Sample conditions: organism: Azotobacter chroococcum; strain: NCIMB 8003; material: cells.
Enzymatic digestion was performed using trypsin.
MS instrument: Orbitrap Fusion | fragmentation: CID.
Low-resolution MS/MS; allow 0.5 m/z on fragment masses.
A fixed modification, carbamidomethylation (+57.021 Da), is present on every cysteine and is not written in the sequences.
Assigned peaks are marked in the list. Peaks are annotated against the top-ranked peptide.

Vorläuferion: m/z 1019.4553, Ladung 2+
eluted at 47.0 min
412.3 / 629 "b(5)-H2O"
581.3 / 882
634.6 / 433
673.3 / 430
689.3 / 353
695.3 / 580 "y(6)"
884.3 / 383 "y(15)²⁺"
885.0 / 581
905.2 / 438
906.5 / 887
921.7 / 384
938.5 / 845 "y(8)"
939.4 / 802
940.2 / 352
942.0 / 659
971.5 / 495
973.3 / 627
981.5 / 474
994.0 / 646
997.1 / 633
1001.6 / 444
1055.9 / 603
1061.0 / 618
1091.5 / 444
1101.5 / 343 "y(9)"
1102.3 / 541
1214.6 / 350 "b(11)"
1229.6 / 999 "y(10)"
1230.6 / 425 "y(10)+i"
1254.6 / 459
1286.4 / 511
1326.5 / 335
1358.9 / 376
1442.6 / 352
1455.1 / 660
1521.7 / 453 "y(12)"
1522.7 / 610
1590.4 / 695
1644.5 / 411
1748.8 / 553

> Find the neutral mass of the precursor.
The calculation (m/z − 1.00728) × 2 returns 2036.896 Da.

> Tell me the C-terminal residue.
R (arginine).

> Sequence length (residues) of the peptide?
18 residues in total.

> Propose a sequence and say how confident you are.
TGIGTSYEQYNEDGQYGR
Certainty: near certain
Also possible: none

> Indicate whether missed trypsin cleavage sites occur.
Zero.